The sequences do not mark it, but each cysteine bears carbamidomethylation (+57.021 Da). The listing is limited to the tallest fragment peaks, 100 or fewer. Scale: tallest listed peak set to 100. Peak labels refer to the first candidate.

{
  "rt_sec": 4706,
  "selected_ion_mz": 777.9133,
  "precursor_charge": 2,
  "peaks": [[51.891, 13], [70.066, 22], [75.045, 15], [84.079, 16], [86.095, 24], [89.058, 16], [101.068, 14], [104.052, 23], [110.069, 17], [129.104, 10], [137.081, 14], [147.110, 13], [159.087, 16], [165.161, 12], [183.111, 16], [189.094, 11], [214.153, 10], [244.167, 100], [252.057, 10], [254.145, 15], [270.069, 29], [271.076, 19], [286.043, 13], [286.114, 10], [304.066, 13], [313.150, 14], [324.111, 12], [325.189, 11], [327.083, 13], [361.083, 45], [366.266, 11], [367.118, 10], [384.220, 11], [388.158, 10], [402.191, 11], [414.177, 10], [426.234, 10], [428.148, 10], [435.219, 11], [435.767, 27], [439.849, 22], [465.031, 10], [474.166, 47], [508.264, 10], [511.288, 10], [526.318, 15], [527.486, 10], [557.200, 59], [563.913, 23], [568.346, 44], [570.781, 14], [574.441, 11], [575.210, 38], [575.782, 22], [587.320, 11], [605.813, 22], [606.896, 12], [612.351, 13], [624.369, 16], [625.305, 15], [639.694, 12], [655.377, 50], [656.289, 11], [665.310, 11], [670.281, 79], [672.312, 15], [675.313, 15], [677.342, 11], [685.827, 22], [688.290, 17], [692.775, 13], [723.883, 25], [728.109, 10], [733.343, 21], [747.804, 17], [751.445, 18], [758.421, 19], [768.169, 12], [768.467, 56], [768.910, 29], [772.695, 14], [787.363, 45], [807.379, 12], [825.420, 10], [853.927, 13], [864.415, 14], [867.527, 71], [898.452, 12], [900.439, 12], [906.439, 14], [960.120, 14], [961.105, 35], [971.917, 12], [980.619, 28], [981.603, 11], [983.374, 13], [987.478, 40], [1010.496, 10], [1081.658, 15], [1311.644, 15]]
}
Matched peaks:
imm. P	70.066
imm. K-17	84.079
imm. L/I	86.095
y(1)	147.110
y(2)	244.167
int SPQ	313.150
int PQV	325.189
b(3)	361.083
int LSPQ	426.234
b(4)	474.166
b(5)-18	557.200
y(5)	568.346
b(5)	575.210
y(6)	655.377
b(6)-18	670.281
b(6)	688.290
y(7)-17	751.445
y(7)	768.467
precursor-18^2	768.910
b(7)	787.363
y(8)	867.527
b(8)	900.439
y(9)	980.619
b(9)	987.478
y(10)	1081.658
b(12)	1311.644
Top candidate: [Formyl]-DCGLTIVLSPQVPK (90%)
Calculated monoisotopic mass: 1553.8123 Da; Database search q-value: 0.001; Residues the ladder does not order: D1-G3, P10-V12

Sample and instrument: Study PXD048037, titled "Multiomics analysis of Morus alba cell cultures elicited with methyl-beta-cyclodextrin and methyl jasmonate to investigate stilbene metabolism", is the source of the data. Taxonomy: Morus alba. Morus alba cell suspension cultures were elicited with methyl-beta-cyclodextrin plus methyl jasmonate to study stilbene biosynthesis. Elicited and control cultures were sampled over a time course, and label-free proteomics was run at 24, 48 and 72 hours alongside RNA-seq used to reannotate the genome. Sample details: material: suspension culture cells; extract: total protein, phenol extraction, tryptic digest; time: 72 h. Protease for the digest: trypsin. Spectra were recorded on 6550 iFunnel Q-TOF LC/MS using CID fragmentation.